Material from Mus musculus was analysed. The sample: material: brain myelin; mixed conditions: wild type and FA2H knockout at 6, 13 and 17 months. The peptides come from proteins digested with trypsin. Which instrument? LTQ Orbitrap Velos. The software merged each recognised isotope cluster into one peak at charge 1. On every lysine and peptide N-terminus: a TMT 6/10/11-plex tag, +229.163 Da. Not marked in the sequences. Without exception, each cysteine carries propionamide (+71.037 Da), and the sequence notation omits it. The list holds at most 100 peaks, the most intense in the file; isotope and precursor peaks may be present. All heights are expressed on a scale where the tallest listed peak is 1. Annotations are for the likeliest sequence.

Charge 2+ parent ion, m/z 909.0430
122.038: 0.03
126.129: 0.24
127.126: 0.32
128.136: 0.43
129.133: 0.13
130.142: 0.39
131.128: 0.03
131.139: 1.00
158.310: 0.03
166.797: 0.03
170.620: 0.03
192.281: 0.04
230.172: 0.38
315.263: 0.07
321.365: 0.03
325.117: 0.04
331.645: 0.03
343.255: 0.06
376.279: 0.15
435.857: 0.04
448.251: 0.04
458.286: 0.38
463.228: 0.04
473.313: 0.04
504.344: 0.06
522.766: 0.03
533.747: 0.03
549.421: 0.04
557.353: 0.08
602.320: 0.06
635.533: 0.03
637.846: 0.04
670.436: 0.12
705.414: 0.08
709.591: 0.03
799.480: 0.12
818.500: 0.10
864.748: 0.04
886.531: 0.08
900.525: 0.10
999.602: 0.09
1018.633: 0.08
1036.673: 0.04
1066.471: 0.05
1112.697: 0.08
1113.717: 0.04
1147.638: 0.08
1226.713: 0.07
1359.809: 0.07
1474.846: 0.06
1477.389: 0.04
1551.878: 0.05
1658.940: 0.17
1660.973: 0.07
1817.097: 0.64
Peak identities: 126.13 [tag reporter], 127.13 [tag reporter], 128.14 [tag reporter], 129.13 [tag reporter], 130.14 [tag reporter], 131.14 [tag reporter], 230.17 [whole tag], 315.26 [a1], 343.26 [b1], 376.28 [y1], 458.29 [b2], 504.34 [y2], 557.35 [b3], 670.44 [b4], 705.41 [y4], 799.48 [b5], 818.50 [y5], 886.53 [b6], 900.53 [p-NH3++], 999.60 [b7], 1018.63 [y7], 1112.70 [b8], 1147.64 [y8], 1226.71 [b9], 1359.81 [y10], 1474.85 [y11], 1817.10 [p]
Best hit: LDVLESLLNSQK [confident]
Modified residues: only the fixed ones | Elemental formula: C75[13C]8H143N17[15N]2O25 | Monoisotopic mass: 1816.0712 Da | Explained intensity: 82% | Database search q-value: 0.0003 | Precursor neutral mass: 1816.071 Da | Residues whose order the peaks leave open: none